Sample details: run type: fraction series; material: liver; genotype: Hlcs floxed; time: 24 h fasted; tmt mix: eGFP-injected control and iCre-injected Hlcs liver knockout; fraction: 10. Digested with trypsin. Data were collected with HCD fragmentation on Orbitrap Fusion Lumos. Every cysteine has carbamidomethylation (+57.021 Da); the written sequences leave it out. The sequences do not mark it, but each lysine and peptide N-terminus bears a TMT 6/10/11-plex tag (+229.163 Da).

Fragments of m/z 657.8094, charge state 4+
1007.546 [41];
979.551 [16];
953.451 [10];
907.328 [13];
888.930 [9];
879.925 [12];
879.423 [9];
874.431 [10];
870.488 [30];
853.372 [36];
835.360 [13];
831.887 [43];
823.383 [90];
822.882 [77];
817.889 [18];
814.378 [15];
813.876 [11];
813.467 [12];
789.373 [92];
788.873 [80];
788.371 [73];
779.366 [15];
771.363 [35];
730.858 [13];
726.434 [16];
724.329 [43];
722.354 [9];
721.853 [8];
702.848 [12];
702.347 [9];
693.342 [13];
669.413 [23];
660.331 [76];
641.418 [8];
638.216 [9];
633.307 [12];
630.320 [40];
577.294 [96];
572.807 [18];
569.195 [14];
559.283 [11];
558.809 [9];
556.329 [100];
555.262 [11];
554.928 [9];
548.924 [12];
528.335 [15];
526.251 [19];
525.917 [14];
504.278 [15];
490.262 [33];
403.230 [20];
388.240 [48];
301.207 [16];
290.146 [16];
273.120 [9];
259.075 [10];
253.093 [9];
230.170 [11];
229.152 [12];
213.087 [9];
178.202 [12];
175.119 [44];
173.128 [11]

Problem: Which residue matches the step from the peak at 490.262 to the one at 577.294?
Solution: Gap 87.032: serine (S), residue mass 87.032.

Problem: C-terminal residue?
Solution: It is arginine (R).

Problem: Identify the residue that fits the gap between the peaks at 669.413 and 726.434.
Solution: Peak-to-peak difference 57.021; matches glycine (G), residue mass 57.021.

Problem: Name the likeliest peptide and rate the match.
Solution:
1. ASPALGSGHHDGSGDSLEM[+15.9949]SSLDR [0.99]

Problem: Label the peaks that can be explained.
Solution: {"556.33": "b4+", "577.29": "y5+", "789.37": "y7-CH4SO+", "823.38": "b16-H2O++ isotope", "788.87": "b15++ isotope", "822.88": "b16-H2O++", "660.33": "y6-CH4SO+", "788.37": "b15++", "388.24": "b2+", "175.12": "y1+", "724.33": "y6+", "831.89": "b16++", "1007.55": "b9+", "630.32": "b11++", "853.37": "y7+", "490.26": "y4+", "870.49": "b8+", "669.41": "b5+", "403.23": "y3+", "526.25": "b15+++ isotope", "572.81": "b10++", "979.55": "a9+", "301.21": "b1+", "290.15": "y2+", "726.43": "b6+", "528.34": "a4+", "779.37": "b15-H2O++", "504.28": "b9++", "525.92": "b15+++", "835.36": "y7-H2O+", "693.34": "b13-H2O++", "730.86": "b14++", "813.47": "b7+", "702.85": "b13++ isotope", "879.93": "b17-H2O++ isotope", "555.26": "b16+++ isotope", "559.28": "y5-H2O+", "230.17": "intact tag", "554.93": "b16+++", "273.12": "y2-NH3+", "253.09": "internal HD", "702.35": "b13++", "879.42": "b17-H2O++", "722.35": "b14-H2O++ isotope", "641.42": "a5+", "721.85": "b14-H2O++"}

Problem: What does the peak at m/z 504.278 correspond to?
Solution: mz=504.278; ion=b9++; description=the first 9 residues (ASPALGSGH), charge 2+

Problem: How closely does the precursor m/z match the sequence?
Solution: Calculated m/z: 657.8094; error: 0.0 ppm.